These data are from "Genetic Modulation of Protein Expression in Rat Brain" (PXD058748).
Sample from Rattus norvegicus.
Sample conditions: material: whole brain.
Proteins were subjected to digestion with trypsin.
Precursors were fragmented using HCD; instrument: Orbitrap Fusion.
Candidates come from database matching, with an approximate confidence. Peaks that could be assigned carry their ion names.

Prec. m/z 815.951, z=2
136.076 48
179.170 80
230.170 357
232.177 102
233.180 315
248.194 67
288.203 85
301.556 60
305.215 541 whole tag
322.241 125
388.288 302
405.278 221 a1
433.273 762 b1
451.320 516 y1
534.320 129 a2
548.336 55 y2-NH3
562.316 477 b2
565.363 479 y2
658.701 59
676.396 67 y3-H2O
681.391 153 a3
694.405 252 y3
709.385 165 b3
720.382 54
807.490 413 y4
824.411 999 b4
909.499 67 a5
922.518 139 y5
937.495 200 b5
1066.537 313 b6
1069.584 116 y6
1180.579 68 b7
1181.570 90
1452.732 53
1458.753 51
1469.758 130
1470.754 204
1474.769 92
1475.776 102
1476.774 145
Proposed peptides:
  (tmtpro)-QEFDLENK(tmtpro) | 0.99
Chemical formula: C60[13C]14H117N13[15N]4O23 | From protein: Phosphoglucomutase-like protein 5 (Pgm5, D3ZVR9) | Observed mass: 1629.887 Da